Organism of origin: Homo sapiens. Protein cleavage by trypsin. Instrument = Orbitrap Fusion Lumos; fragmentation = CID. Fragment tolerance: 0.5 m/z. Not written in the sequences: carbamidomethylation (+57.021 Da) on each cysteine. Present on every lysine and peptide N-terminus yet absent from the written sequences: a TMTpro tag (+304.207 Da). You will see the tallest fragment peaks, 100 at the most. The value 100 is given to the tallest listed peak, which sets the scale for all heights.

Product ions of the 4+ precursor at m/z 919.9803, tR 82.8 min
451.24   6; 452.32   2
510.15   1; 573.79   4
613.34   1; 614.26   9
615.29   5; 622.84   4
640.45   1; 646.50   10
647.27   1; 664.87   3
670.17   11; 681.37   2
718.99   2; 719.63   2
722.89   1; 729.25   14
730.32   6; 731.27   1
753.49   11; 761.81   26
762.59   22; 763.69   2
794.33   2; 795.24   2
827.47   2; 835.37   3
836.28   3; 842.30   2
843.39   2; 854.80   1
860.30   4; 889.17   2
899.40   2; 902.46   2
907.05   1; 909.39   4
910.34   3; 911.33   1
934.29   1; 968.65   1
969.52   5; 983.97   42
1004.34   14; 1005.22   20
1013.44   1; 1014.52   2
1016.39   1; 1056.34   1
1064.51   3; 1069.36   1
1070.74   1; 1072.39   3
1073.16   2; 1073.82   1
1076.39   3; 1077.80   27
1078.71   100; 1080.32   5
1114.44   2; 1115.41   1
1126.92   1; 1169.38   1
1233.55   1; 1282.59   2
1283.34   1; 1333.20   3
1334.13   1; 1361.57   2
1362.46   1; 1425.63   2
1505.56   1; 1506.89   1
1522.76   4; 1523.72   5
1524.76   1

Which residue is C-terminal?
The residue is lysine (K).

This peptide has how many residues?
It has 24 residues.

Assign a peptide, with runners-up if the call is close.
FSKEEVDQM(ox)FAAFPPDVTGNLDYK, high, 99%

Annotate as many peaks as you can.
451.24 is y(1), 614.26 is y(2), 729.25 is y(3), 842.30 is y(4), 1114.44 is y(7), 1522.76 is y(11), 761.81 is y(11)^2, 835.37 is y(12)^2, 1004.34 is b(12)^2, 1077.80 is b(13)^2, 730.32 is y(3) M+1, 1115.41 is y(7) M+1

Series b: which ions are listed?
b12 and b13.

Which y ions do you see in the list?
y1, y2, y3, y4, y7, y11 and y12.

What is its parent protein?
Myosin regulatory light chain 2, ventricular/cardiac muscle isoform (MYL2, P10916), residues 130 to 153.